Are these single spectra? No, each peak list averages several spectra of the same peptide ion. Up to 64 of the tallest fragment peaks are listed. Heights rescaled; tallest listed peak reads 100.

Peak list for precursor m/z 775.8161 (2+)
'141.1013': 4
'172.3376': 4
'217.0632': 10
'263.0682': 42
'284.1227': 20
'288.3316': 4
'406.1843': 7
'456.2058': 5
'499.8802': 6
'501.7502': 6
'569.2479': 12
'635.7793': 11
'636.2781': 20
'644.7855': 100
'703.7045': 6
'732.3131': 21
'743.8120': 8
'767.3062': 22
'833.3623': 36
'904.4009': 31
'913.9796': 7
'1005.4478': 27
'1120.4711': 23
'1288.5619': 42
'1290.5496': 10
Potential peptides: {"M[+15.9949]DPADTATYYC[+57.0215]AR": "very high"}
Molecular formula: C64H95N17O24S2
Bond coverage: 8 of 12
Fragment annotation: 263.0682 is b2; 284.1227 is internal DPA; 406.1843 is y3; 456.2058 is internal PADTA; 569.2479 is y4; 635.7793 is y11-H2O²⁺; 636.2781 is y11-NH3²⁺; 644.7855 is y11²⁺; 732.3131 is y5; 743.8120 is parent-CH4SO²⁺; 767.3062 is parent-NH3²⁺; 833.3623 is y6; 904.4009 is y7; 1005.4478 is y8; 1120.4711 is y9; 1288.5619 is y11

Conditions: Ion dissociation was performed by HCD.